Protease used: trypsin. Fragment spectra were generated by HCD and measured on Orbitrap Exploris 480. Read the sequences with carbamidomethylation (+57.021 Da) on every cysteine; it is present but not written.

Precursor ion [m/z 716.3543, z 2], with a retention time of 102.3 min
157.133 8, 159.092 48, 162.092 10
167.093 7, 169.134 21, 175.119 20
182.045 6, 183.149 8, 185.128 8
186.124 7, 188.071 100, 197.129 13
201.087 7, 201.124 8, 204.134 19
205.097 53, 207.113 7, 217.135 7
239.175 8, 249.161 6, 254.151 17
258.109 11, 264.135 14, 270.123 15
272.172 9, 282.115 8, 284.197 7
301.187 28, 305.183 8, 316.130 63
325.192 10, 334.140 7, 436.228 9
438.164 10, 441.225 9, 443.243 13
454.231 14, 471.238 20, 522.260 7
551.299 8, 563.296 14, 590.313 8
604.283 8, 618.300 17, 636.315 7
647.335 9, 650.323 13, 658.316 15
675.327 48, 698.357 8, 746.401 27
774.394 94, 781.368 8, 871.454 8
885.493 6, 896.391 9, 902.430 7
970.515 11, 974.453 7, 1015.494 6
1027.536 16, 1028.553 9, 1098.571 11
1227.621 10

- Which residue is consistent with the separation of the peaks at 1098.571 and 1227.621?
  That is a gap of 129.050, so it matches glutamate (E) (residue mass 129.043).

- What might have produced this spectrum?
  VAYHFGVPVGAEW [0.99]

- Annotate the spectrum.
  159.092 (imm W), 169.134 (int(VP-CO)), 197.129 (int(VP)), 201.087 (int(AE)), 205.097 (y1), 254.151 (int(GVP)), 258.109 (int(GAE)), 316.130 (y2-H2O), 334.140 (y2), 436.228 (b8++), 441.225 (int(HFGV)), 443.243 (a4), 454.231 (int(PVGAE)), 471.238 (b4), 590.313 (a5), 618.300 (b5), 647.335 (a6), 658.316 (y6), 675.327 (b6), 746.401 (a7), 774.394 (b7), 871.454 (b8), 970.515 (b9), 1027.536 (b10), 1098.571 (b11), 1227.621 (b12)

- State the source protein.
  Vitellogenin (VG, Q27309), residues 226 to 238; the same sequence is also encoded elsewhere (other genes: 1).

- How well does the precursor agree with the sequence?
  The mass error is -3.0 ppm, as the calculated m/z is 716.3564.